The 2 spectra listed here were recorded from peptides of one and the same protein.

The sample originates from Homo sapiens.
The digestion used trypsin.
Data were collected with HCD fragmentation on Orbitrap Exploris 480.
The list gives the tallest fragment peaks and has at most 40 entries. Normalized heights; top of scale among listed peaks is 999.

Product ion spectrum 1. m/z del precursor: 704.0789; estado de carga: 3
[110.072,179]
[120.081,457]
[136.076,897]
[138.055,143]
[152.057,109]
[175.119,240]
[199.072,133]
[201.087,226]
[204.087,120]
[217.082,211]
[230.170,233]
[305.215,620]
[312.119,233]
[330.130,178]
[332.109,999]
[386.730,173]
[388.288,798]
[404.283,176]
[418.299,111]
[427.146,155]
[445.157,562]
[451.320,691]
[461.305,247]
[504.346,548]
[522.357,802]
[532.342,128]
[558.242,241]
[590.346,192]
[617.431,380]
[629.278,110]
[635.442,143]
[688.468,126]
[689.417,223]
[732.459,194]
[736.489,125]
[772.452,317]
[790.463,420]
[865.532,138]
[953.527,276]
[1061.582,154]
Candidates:
1) [+42.0106]-ASEDIAK[+304.2071]LAETLAK[+304.2071] (99%)
Fragment matches: internal SED (332.109); y2+ (522.357); y1+ (451.320); intact tag (305.215); b4+ (445.157); y2-H2O+ (504.346); y3-H2O+ (617.431); b5+ (558.242); b3-H2O+ (312.119); b2+ (201.087); internal DIAK[+304.2071] (732.459); b3+ (330.130); b4-H2O+ (427.146); b7+ (1061.582); y3+ (635.442); y5+ (865.532); internal AK[+304.2071]LA (688.468); y4+ (736.489); b6+ (629.278)

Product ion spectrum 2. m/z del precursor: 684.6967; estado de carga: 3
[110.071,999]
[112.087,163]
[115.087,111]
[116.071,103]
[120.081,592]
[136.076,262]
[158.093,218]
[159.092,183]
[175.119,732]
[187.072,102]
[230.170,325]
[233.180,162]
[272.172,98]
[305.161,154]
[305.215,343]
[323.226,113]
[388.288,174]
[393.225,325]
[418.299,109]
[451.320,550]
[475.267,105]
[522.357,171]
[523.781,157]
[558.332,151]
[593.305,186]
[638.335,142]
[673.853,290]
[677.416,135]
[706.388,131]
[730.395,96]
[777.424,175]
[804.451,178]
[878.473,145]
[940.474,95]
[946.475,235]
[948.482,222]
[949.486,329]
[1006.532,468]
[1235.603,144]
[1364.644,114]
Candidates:
1) [+304.2071]-NRLENDGATALAEAFR (99%)
Fragment matches: y1+ (175.119); imm(F) (120.081); y10+ (1006.532); intact tag (305.215); y3+ (393.225); b10++ (673.853); y1-NH3+ (158.093); y5+ (593.305); y7+ (777.424); imm(R-NH3) (112.087); b6++ (523.781); y2-NH3+ (305.161); b2-NH3+ (558.332); y8+ (878.473); y12+ (1235.603); b9++ (638.335); y6+ (706.388); y13+ (1364.644); b11++ (730.395)

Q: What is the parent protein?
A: Ran GTPase-activating protein 1 (RANGAP1, P46060).

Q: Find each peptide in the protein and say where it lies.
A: ASEDIAKLAETLAK (2-15), NRLENDGATALAEAFR (190-205).

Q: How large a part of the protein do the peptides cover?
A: Together they cover 30 out of 587 residues (5%).